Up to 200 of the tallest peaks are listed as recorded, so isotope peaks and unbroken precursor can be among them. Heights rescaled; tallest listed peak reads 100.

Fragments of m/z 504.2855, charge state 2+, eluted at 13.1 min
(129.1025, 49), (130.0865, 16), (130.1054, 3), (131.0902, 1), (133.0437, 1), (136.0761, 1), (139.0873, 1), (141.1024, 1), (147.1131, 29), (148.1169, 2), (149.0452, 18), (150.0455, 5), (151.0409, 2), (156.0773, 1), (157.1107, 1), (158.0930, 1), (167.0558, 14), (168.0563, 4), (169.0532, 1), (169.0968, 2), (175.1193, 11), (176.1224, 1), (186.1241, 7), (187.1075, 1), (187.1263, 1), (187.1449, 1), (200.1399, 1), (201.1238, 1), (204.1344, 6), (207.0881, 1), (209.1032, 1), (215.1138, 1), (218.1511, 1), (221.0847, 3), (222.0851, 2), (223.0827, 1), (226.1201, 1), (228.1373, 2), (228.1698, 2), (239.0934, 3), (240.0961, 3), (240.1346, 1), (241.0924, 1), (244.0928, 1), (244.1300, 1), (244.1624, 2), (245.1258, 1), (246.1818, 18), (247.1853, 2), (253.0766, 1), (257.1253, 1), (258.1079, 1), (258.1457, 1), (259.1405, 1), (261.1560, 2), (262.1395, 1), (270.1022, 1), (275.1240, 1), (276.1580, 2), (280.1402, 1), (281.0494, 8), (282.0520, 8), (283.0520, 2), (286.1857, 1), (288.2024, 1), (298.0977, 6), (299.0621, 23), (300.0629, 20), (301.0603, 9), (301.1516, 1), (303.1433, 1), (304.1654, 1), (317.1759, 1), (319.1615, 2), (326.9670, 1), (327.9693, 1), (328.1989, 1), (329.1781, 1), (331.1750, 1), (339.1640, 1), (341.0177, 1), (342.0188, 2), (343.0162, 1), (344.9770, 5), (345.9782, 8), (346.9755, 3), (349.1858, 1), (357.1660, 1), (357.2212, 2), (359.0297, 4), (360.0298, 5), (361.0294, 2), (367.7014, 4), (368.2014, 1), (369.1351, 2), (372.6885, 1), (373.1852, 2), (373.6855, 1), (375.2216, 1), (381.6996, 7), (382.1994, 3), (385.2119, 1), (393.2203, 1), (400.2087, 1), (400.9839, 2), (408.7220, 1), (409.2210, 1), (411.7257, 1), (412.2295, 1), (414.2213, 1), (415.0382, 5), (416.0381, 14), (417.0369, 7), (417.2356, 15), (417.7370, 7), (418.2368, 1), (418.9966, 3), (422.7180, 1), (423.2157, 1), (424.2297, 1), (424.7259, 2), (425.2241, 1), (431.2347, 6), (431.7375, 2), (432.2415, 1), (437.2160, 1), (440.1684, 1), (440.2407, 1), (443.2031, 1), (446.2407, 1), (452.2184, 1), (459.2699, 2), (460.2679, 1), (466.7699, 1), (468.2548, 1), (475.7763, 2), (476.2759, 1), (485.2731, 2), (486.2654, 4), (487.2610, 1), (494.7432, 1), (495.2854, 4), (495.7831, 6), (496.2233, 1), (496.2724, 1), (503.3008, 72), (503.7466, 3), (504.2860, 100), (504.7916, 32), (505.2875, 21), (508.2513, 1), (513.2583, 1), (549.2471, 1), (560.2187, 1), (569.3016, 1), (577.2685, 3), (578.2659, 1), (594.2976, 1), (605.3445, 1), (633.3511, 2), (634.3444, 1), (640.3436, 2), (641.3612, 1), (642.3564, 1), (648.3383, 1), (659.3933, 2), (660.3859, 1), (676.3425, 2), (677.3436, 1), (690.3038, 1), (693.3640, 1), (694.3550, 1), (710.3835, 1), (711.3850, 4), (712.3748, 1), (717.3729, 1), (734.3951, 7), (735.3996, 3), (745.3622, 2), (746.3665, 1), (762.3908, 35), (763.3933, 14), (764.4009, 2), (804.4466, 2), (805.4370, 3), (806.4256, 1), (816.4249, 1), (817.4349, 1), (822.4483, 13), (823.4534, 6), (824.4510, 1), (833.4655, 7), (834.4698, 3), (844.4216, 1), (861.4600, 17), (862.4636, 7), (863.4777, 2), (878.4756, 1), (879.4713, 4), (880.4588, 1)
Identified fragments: y1 at 147.1131, y2 at 246.1818, y3 at 375.2216, y6 at 822.4483, y6²⁺ at 411.7257, y7²⁺ at 475.7763, b2 at 186.1241, b3 at 349.1858, b5 at 633.3511, b5²⁺ at 317.1759, b6 at 762.3908, b6²⁺ at 381.6996, b7 at 861.4600, b7²⁺ at 431.2347, y1-H2O at 129.1025, y1-NH3 at 130.0865, y2-H2O at 228.1698, y4-H2O at 485.2731, y5-NH3 at 642.3564, y7-H2O²⁺ at 466.7699, b2-NH3 at 169.0968, b3-H2O at 331.1750, b6-NH3 at 745.3622, b6-NH3²⁺ at 373.1852, b7-NH3²⁺ at 422.7180, a6 at 734.3951, a7 at 833.4655, prec-H2O²⁺ at 495.2854, prec²⁺ at 504.2860, Y immonium at 136.0761, y1-H2O iso1 at 130.1054, y1-NH3 iso1 at 131.0902, y1 iso1 at 148.1169, b2 iso1 at 187.1263, y2 iso1 at 247.1853, b6-NH3²⁺ iso1 at 373.6855, b6²⁺ iso1 at 382.1994, y6²⁺ iso1 at 412.2295, b7-NH3²⁺ iso1 at 423.2157, b7²⁺ iso1 at 431.7375, b7²⁺ iso2 at 432.2415, y7²⁺ iso1 at 476.2759, prec²⁺ iso1 at 504.7916, a6 iso1 at 735.3996, b6-NH3 iso1 at 746.3665, b6 iso1 at 763.3933, b6 iso2 at 764.4009, y6 iso1 at 823.4534, y6 iso2 at 824.4510, a7 iso1 at 834.4698, b7 iso1 at 862.4636
Peptide matches:
* GKYRQEVK (99%)
Calculated mass: 1006.5560 Da
Share of listed intensity explained: 48%
Bonds covered: 6 of 7
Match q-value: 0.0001
Order not fixed by the main ion series: R4-Q5

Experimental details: The analysed material came from Dicentrarchus labrax. Serum proteins run briefly into SDS-PAGE, excised as a single band, trypsin digested; peptides separated by reverse-phase nanoLC (Vanquish Neo) and analysed label-free on an Orbitrap Exploris 480. The sample: material: blood serum. Protease for the digest: trypsin. Instrument used: Orbitrap Exploris 480.